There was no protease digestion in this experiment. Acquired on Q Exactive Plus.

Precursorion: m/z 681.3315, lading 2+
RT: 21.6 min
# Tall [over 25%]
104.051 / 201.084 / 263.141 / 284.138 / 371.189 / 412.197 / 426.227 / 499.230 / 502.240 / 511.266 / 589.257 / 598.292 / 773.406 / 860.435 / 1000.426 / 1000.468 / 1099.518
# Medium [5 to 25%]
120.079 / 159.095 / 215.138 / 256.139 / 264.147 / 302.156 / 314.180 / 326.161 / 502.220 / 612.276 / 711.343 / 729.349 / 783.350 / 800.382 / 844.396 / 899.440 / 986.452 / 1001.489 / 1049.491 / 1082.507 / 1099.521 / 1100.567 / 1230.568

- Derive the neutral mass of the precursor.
  A neutral mass of 1360.648 Da follows from (m/z − 1.00728) × 2.

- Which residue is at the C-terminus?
  Leucine or isoleucine, i.e. L/I.

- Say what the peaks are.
  263.141 is y2+ +ML; 773.406 is y6+; 860.435 is y7+ +S; 201.084 is b2+ +AE; 371.189 is b4+ +IG; 502.240 is b5+ +M; 589.257 is b6+ +S; 1000.468 is b9+ +PWQ; 1099.521 is b10+ +V; 1230.568 is b11+ +M; 1082.507 is b10-NH3+; 302.156 is int IGM; 412.197 is int PWQ; 499.230 is int SPWQ; 511.266 is int PWQV; 104.051 is imm M

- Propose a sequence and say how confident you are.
  1. AEIGMSPWQVML (0.99)

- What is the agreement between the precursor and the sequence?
  That is an error of -2.6 ppm, since the calculated m/z is 681.3332.

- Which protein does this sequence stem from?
  Prothrombin (F2, P00734), residues 370 to 381.

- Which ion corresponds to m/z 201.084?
  That peak, m/z 201.084, is b2+: the first 2 residues (AE), charge 1+.

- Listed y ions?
  y2, y6 and y7.